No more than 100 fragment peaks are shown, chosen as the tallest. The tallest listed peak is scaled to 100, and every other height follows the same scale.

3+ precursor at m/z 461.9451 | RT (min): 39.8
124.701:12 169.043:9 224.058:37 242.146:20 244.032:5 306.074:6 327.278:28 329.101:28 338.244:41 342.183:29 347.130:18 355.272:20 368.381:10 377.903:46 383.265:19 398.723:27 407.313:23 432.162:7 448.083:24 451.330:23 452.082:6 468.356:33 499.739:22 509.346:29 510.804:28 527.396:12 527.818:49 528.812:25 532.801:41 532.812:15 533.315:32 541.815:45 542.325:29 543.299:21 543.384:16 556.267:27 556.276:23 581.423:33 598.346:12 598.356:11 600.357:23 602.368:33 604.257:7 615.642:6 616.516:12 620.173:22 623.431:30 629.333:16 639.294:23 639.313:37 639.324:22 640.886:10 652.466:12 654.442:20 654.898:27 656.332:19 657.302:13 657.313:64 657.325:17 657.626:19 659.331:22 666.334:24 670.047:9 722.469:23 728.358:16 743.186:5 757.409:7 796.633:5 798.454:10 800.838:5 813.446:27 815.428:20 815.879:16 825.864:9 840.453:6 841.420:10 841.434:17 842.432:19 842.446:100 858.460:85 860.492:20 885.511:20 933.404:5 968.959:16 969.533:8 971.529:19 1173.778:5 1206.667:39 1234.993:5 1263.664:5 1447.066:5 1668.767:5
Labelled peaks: 528.812 is y11-NH3++; 532.801 is b11-H2O++; 541.815 is b11++; 543.384 is y5; 556.267 is b6; 598.356 is b12++; 639.294 is b7-H2O; 654.898 is b13++; 657.313 is b7; 728.358 is b8; 813.446 is a9; 841.434 is b9; 969.533 is b10
Peptide: GPRGMGTALKLLLG, 0.99
Modified residues: none
Formula: C61H110N18O16S
Calculated monoisotopic mass: 1382.8068 Da
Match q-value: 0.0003
From protein: Prohibitin-2 (Phb2, O35129)
Observed mass: 1382.813 Da

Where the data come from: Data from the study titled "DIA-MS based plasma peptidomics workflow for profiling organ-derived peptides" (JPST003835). Species sampled: Mus musculus. The spectra come from peptides that were not subjected to protease digestion. Instrument of acquisition: timsTOF HT.